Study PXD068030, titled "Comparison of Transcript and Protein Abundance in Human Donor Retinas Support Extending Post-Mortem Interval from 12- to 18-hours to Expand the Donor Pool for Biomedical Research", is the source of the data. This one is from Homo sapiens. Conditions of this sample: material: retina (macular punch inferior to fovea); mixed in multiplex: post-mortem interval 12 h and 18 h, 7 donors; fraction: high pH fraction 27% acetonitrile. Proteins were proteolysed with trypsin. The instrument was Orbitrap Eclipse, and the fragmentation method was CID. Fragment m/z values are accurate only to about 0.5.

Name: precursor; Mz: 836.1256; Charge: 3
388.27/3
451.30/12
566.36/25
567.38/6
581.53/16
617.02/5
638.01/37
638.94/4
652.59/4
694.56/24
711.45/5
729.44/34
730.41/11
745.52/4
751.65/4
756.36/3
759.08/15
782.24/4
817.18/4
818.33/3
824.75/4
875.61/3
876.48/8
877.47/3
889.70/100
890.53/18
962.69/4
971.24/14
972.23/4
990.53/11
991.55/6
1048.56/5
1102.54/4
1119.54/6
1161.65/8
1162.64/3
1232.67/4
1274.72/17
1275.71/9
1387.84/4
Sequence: [TMTpro]-LLADTDDLILENFYDK[TMTpro], secure
Modified residues: a TMTpro tag on the N-terminus and a TMTpro tag on K16 | Molecular formula: C102[13C]14H182N20[15N]4O36 | Error: +2.0 ppm | Intensity explained: 85% | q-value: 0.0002 | Protein: Calmegin (CLGN, O14967) | Precursor neutral mass: 2505.355 Da | Residues the ladder does not order: L1-D7
Identified fragments:
- y1, 451.30
- y2, 566.36
- y2 iso1, 567.38
- b8^2, 581.53
- y7^2, 617.02
- b9^2, 638.01
- b10^2, 694.56
- y3-H2O, 711.45
- y3, 729.44
- y3 iso1, 730.41
- b11^2, 759.08
- y4, 876.48
- y4 iso1, 877.47
- b13^2, 889.70
- b14^2, 971.24
- y5, 990.53
- y5 iso1, 991.55
- b7, 1048.56
- y6-NH3, 1102.54
- y6, 1119.54
- b8, 1161.65
- b8 iso1, 1162.64
- y7, 1232.67
- b9, 1274.72
- b9 iso1, 1275.71
- b10, 1387.84